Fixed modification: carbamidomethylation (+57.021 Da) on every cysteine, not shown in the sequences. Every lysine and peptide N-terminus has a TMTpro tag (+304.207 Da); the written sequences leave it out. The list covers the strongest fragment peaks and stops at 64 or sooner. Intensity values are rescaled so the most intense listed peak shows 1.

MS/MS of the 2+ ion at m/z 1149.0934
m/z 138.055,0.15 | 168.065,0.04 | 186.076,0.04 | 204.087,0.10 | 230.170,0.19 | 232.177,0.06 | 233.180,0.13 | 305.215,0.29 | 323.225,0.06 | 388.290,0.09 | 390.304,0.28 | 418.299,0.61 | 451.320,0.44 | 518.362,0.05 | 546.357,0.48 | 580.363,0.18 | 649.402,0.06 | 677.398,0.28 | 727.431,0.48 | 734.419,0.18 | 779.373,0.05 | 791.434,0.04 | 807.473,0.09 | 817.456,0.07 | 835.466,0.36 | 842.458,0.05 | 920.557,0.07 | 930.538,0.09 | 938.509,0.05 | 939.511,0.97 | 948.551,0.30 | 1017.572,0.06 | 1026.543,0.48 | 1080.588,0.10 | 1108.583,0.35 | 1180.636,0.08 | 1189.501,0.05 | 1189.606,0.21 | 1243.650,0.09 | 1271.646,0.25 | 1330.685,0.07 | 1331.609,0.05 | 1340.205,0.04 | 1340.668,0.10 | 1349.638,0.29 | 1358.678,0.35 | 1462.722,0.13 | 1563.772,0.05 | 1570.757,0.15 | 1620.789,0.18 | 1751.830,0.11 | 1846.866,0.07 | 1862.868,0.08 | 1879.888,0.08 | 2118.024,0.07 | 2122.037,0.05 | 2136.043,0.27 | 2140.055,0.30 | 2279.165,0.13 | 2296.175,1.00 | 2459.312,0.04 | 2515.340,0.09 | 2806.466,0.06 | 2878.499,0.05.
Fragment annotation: 305.215 (cleaved tag) | 390.304 (a1) | 418.299 (b1) | 451.320 (y1) | 518.362 (a2) | 546.357 (b2) | 580.363 (y2) | 649.402 (a3) | 677.398 (b3) | 727.431 (y3) | 734.419 (b4) | 807.473 (a5) | 817.456 (b5-H2O) | 835.466 (b5) | 842.458 (y4) | 920.557 (a6) | 930.538 (b6-H2O) | 939.511 (y5) | 948.551 (b6) | 1026.543 (y6) | 1080.588 (a7) | 1108.583 (b7) | 1189.606 (y7) | 1243.650 (a8) | 1271.646 (b8) | 1330.685 (a9) | 1340.668 (b9-H2O) | 1349.638 (y8) | 1358.678 (b9) | 1462.722 (y9) | 1563.772 (y10) | 1570.757 (b11) | 1620.789 (y11) | 1751.830 (y12) | 1846.866 (b13) | 1862.868 (y13-NH3) | 1879.888 (y13)
Shortlist: {"IQMGTLCYSPDFEK": "99%"}
Modifications: only the fixed ones
Molecular formula: C90[13C]14H163N19[15N]4O30S2
Theoretical neutral mass: 2296.1729 Da
Matched intensity: 72%
Protein: Glutathione S-transferase (Gstm6, F7F2N4)
Taxon: Rattus norvegicus
Order taken from the database: none

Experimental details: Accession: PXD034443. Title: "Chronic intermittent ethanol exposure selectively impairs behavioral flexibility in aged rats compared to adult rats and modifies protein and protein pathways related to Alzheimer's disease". Organism: Rattus norvegicus. Sample details: material: hippocampus; time: aged (70 weeks old at start); tmt mix: ethanol gavage and water gavage rats; fraction: 8. Proteins were cut into peptides with trypsin. Acquisition instrument: Q Exactive HF.